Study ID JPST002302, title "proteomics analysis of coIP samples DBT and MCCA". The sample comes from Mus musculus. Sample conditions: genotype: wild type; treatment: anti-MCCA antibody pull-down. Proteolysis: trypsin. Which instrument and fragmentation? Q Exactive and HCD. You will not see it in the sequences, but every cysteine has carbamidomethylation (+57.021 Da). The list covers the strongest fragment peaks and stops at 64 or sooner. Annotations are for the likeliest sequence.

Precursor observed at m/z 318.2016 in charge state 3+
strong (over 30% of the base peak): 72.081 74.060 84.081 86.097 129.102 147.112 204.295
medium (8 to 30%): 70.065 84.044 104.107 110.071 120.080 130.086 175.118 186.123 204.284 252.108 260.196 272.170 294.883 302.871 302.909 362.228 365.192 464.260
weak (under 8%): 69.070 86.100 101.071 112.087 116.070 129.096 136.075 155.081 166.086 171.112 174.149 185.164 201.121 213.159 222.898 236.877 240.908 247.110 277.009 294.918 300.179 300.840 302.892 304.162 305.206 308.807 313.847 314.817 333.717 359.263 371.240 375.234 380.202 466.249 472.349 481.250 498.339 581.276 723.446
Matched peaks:
ion	m/z
y1 +K	147.112
y1²⁺	74.060
y2 +L	260.196
y3 +V	359.263
y4 +L	472.349
y5²⁺ +H	305.206
y6²⁺ +G	333.717
y7 +G	723.446
y7²⁺	362.228
b5	481.250
y1-H2O	129.102
y1-NH3	130.086
int GGH	252.108
int GGHL	365.192
int KGGH	380.202
imm(V)	72.081
imm(K-NH3)	84.081
imm(L/I)	86.097
imm(H)	110.071
Leading candidate: TKGGHLVLK (confidence 99%)
Monoisotopic mass: 951.5866 Da; Mass error: -3.7 ppm; Backbone bonds with an ion: 7 of 8; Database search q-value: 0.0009; Protein: Transmembrane protein 143 (Tmem143, Q8VD26); Protein positions: 241-249; Protein's organism: Mus musculus; Measured neutral mass: 951.583 Da; Residues whose order the peaks leave open: T1-K2